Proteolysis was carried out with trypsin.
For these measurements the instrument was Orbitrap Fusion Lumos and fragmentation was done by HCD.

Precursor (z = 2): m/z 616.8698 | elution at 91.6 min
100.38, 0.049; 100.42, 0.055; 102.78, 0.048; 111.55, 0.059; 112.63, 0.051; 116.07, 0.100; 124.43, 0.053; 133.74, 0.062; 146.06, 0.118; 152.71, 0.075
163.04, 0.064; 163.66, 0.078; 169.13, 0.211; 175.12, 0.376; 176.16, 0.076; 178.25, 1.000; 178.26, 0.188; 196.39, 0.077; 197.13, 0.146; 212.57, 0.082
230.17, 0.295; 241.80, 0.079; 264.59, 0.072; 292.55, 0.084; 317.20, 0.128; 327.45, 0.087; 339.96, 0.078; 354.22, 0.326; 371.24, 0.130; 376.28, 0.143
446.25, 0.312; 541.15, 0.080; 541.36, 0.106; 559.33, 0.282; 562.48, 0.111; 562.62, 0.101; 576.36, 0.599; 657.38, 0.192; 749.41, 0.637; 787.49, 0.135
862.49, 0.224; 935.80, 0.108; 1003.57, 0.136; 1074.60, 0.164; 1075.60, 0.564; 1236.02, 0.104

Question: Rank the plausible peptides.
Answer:
- (+229.16)-SEIW(+3.99)IPVR (highly likely, 90%)

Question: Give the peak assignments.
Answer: 175.12 y1+; 371.24 y3+; 787.49 y6+; 317.20 b1+; 446.25 b2+; 559.33 b3+; 749.41 b4+; 862.49 b5+; 354.22 y3-NH3+; 657.38 y5-NH3+; 230.17 intact tag

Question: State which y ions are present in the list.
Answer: y1, y3 and y6.

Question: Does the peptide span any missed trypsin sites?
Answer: No missed cleavages.

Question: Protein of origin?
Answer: Transcriptional regulator, AraC family (Dhaf_2210, B8FSN2), residues 280 to 287.